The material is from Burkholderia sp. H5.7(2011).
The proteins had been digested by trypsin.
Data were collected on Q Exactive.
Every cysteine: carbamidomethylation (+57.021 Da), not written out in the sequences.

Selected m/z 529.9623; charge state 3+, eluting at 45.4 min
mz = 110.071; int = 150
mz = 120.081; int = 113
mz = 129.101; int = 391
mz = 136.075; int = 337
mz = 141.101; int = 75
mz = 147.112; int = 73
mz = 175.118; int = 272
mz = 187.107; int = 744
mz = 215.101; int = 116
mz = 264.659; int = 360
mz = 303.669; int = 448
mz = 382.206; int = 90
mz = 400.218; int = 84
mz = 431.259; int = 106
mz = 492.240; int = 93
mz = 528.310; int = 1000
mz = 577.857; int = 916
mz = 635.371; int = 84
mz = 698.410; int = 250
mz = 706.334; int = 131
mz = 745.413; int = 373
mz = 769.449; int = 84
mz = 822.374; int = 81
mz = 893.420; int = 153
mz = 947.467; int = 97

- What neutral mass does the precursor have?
  Multiplying (m/z − 1.00728) by 3 gives a neutral mass of 1586.865 Da.

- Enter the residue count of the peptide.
  It contains 15 residues.

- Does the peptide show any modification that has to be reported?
  None.

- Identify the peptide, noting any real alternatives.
  DVTDKFLAGLPGVQK - 99%

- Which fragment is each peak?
  immonium F at 120.081, y1-H2O at 129.101, y1 at 147.112, a2 at 187.107, b2 at 215.101, y5 2+ at 264.659, int(PGVQ) at 382.206, y4 at 431.259, int(TDKF) at 492.240, y5 at 528.310, y7 at 698.410, b6 at 706.334, y8 at 769.449, b9 at 947.467